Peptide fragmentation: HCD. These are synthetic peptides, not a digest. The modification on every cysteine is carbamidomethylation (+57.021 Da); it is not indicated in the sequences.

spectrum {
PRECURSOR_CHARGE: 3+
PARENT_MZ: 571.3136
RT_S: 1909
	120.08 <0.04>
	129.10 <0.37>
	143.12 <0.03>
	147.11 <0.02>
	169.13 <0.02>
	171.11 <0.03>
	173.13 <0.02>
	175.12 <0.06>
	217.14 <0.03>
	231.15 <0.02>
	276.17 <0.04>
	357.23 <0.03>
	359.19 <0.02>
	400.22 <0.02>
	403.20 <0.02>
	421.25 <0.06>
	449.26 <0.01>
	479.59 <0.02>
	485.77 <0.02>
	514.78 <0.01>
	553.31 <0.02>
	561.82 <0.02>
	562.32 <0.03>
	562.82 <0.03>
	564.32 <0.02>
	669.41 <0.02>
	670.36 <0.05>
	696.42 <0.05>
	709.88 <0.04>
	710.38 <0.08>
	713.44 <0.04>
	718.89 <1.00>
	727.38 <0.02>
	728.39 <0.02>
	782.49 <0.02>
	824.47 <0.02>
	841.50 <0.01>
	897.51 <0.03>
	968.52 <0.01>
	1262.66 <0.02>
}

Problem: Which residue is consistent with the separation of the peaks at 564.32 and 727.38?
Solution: Gap of 163.06 observed, consistent with residue mass 163.06 for tyrosine (Y).

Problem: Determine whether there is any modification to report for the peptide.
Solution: Modifications to report: none.

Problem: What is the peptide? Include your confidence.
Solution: FKPSQRQIYLFER
Confidence: 0.99

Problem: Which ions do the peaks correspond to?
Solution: 175.12 -> y1, 564.32 -> y4, 727.38 -> y5, 968.52 -> y7, 670.36 -> y10^2, 718.89 -> y11^2, 479.59 -> y11^3, 276.17 -> b2, 709.88 -> y11-H2O^2, 710.38 -> y11-NH3^2, 120.08 -> immonium F